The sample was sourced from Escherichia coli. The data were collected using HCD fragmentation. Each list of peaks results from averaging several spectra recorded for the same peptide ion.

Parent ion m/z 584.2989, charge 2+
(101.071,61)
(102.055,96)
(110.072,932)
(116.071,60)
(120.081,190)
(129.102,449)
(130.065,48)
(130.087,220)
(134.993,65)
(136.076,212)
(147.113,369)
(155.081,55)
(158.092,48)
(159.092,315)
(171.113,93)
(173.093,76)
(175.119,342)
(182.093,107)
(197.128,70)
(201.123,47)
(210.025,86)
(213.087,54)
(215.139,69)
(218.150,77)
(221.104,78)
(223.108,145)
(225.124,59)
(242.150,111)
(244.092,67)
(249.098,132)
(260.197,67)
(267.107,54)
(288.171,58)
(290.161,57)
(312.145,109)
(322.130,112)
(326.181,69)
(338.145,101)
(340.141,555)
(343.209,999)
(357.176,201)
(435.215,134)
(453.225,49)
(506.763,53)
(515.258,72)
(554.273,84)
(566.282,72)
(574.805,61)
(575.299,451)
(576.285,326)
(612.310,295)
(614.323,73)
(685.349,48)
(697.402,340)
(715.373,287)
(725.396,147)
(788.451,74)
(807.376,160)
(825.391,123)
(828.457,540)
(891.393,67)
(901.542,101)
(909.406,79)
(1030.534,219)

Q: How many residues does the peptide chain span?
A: 10 residues in total.

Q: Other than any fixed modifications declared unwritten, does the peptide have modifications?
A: Yes - oxidation on W2.

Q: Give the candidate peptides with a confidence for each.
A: HW(ox)LTVGDPAR
Match probability: 99%

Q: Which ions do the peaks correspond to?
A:
- imm. H, 110.072
- y1-NH3, 158.092
- imm. W, 159.092
- y1, 175.119
- LT-H2O internal, 197.128
- TV internal, 201.123
- DP internal, 213.087
- LT internal, 215.139
- a2, 312.145
- b2-H2O, 322.130
- y3-NH3, 326.181
- b2, 340.141
- y3, 343.209
- b3-H2O, 435.215
- b3, 453.225
- y9-H2O^2, 506.763
- y5, 515.258
- b4, 554.273
- precursor-H2O^2, 575.299
- y6, 614.323
- y7, 715.373
- b7-H2O, 807.376
- b7, 825.391
- y8, 828.457
- y9, 1030.534